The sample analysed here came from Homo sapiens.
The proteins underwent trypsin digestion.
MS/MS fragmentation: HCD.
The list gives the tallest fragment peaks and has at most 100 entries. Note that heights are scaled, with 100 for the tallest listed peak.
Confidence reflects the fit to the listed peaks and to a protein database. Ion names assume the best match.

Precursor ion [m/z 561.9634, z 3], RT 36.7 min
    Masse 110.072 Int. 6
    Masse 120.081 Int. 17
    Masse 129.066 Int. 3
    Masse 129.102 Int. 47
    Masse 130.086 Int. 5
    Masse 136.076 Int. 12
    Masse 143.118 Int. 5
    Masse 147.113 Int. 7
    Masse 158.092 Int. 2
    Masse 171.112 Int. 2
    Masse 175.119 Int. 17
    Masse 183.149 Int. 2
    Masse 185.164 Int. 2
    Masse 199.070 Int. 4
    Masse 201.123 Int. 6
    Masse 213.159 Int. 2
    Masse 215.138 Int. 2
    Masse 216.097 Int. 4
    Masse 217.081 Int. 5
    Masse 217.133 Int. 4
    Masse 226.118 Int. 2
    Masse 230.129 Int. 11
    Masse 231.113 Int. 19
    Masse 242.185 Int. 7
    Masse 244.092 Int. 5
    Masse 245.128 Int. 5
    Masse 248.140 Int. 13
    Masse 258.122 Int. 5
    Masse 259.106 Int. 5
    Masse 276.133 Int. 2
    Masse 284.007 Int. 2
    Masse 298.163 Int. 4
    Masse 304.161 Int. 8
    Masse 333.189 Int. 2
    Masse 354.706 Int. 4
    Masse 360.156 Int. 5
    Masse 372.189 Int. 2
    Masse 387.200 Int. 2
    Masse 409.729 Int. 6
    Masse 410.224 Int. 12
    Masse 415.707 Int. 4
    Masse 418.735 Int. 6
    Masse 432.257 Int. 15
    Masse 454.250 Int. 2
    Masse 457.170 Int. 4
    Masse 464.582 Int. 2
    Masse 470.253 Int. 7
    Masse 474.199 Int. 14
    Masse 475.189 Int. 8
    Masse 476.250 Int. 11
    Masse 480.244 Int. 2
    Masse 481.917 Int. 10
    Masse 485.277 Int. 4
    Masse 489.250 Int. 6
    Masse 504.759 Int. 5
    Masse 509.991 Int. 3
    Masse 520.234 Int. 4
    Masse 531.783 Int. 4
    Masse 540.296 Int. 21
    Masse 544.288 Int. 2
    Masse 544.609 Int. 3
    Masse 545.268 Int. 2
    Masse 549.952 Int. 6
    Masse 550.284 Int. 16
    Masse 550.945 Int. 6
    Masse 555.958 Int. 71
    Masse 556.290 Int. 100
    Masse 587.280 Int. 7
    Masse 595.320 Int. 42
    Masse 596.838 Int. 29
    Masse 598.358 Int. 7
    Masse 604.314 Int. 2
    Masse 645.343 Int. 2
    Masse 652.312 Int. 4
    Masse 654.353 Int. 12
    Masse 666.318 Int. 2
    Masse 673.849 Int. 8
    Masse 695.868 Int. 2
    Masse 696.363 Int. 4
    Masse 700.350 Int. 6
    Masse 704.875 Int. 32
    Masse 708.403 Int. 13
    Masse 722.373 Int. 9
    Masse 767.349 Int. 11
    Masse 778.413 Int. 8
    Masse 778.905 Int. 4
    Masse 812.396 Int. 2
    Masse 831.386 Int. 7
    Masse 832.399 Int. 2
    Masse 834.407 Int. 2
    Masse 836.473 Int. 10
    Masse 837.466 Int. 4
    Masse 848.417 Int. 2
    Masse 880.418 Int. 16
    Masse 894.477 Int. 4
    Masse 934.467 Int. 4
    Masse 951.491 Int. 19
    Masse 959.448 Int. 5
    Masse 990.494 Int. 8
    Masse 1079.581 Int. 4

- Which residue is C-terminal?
  R = arginine.

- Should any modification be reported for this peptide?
  Nope.

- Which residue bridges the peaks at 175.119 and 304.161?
  The observed gap, 129.042, agrees with the residue mass of glutamate (E), 129.043.

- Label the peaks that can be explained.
  175.119 [y1+ +R], 304.161 [y2+ +E], 432.257 [y3+ +K], 595.320 [y4+ +Y], 298.163 [y4++], 708.403 [y5+ +L], 354.706 [y5++], 418.735 [y6++ +Q], 951.491 [y7+ +D], 476.250 [y7++], 1079.581 [y8+ +K], 540.296 [y8++], 596.838 [y9++ +L], 654.353 [y10++ +D], 704.875 [y11++ +T], 470.253 [y11+++], 778.413 [y12++ +F], 276.133 [b2+ +QF], 848.417 [b7+], 158.092 [y1-NH3+], 409.729 [y6-H2O++], 410.224 [y6-NH3++], 934.467 [y7-NH3+], 531.783 [y8-NH3++], 645.343 [y10-H2O++], 695.868 [y11-H2O++], 696.363 [y11-NH3++], 258.122 [b2-H2O+], 259.106 [b2-NH3+], 360.156 [b3-NH3+], 474.199 [b4-H2O+], 475.189 [b4-NH3+], 587.280 [b5-H2O+], 831.386 [b7-NH3+], 415.707 [b7-H2O++], 959.448 [b8-NH3+], 248.140 [a2+], 555.958 [precursor-H2O+++], 556.290 [precursor-NH3+++], 199.070 [internal-TD-H2O], 216.097 [internal-DQ-CO], 217.081 [internal-TD], 242.185 [internal-LK], 244.092 [internal-DQ], 372.189 [internal-KDQ], 120.081 [F immonium], 136.076 [Y immonium]

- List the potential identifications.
  QFTDLKDQLYKER [99%]